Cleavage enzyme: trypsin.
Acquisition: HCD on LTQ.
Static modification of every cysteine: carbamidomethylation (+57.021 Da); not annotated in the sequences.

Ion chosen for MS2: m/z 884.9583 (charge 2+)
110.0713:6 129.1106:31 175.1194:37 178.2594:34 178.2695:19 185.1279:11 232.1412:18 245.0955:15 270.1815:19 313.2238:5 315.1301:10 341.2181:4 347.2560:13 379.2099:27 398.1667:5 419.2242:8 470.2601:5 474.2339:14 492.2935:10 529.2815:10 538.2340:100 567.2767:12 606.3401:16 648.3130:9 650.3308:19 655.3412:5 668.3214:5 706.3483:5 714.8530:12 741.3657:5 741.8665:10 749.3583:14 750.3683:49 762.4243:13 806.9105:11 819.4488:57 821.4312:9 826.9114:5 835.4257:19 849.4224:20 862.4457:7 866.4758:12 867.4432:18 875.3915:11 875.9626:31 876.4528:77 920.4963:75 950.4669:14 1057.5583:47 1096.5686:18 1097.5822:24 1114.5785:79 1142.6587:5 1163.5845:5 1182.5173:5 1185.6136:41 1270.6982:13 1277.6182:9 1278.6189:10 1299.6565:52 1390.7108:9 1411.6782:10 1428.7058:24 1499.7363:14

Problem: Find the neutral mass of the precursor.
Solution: 1767.902 Da, obtained as 2 × (m/z − 1.00728).

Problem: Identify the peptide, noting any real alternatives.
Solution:
1. VGIAENAGHTGGVNIFGR	secure

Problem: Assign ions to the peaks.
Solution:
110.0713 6 imm H
129.1106 31 ?
175.1194 37 y1
178.2594 34 ?
178.2695 19 ?
185.1279 11 int IA
232.1412 18 y2
245.0955 15 ?
270.1815 19 b3
313.2238 5 a4
315.1301 10 int AEN
341.2181 4 b4
347.2560 13 ?
379.2099 27 y3
398.1667 5 ?
419.2242 8 ?
470.2601 5 b5
474.2339 14 ?
492.2935 10 y4
529.2815 10 y10^2
538.2340 100 ?
567.2767 12 b6-NH3
606.3401 16 y5
648.3130 9 ?
650.3308 19 y13^2
655.3412 5 b7
668.3214 5 ?
706.3483 5 y14-NH3^2
714.8530 12 y14^2
741.3657 5 y15-H2O^2
741.8665 10 y15-NH3^2
749.3583 14 ?
750.3683 49 y15^2
762.4243 13 y7
806.9105 11 y16^2
819.4488 57 y8
821.4312 9 a9
826.9114 5 y17-NH3^2
835.4257 19 y17^2
849.4224 20 b9
862.4457 7 ?
866.4758 12 ?
867.4432 18 ?
875.3915 11 ?
875.9626 31 parent-H2O^2
876.4528 77 parent-NH3^2
920.4963 75 y9
950.4669 14 b10
1057.5583 47 y10
1096.5686 18 y11-H2O
1097.5822 24 ?
1114.5785 79 y11
1142.6587 5 ?
1163.5845 5 b13
1182.5173 5 ?
1185.6136 41 y12
1270.6982 13 ?
1277.6182 9 b14
1278.6189 10 b14+i
1299.6565 52 y13
1390.7108 9 b15
1411.6782 10 y14-NH3
1428.7058 24 y14
1499.7363 14 y15

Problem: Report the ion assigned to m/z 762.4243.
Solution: The identity of the m/z 762.4243 peak is y7: the last 7 residues (GVNIFGR), charge 1+.

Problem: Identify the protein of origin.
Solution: Probable transcriptional regulator protein, ArsR family (RHE_PE00196, Q2K0I5), residues 275 to 292.

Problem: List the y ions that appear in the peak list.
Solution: y1, y2, y3, y4, y5, y7, y8, y9, y10, y11, y12, y13, y14, y15, y16 and y17.

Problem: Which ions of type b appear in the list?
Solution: b3, b4, b5, b7, b9, b10, b13, b14 and b15.